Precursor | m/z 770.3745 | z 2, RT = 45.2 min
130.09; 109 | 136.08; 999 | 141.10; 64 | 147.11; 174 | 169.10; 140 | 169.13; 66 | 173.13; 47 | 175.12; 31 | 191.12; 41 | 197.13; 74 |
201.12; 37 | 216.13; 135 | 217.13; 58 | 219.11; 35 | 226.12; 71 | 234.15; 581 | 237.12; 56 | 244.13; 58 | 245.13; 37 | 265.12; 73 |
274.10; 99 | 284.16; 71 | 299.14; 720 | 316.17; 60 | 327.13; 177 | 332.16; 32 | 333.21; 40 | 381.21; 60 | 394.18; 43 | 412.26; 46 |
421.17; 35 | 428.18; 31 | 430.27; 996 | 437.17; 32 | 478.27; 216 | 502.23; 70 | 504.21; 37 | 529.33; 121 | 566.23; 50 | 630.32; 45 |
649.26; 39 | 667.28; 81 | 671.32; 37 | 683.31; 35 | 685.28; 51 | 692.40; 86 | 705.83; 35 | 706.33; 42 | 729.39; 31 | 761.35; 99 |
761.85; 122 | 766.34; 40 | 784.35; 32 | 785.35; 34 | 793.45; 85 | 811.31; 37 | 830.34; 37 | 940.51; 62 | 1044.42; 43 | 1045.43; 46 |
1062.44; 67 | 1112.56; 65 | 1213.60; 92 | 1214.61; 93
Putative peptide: YYTGN(+0.98)FTYVPVSK
ID confidence: 0.98
Competing matches: nothing close
Calculated mass: 1538.7293 Da
Intensity explained: 71%
Bonds covered: 10 of 12
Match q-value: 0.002
Residues the ladder does not order: G4-N5
Peak annotations: 147.11 y1, 234.15 y2, 333.21 y3, 430.27 y4, 529.33 y5, 692.40 y6, 793.45 y7, 940.51 y8, 1112.56 y10, 1213.60 y11, 327.13 b2, 428.18 b3, 130.09 y1-NH3, 216.13 y2-H2O, 412.26 y4-H2O, 830.34 b7-H2O, 299.14 a2, 169.13 VP-CO internal, 197.13 VP internal, 237.12 YT-CO internal, 265.12 YT internal, 274.10 TGN(+0.98) internal, 284.16 PVS internal, 421.17 TGN(+0.98)F internal, 437.17 YTGN(+0.98) internal, 136.08 Y immonium, 1214.61 y11 M+1

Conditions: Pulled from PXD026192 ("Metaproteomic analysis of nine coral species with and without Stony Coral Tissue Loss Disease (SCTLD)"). The sample: organism: Pseudodiploria clivosa; material: coral nubbin (tissue with skeleton). The proteins underwent trypsin digestion. The data come from Orbitrap Fusion Lumos.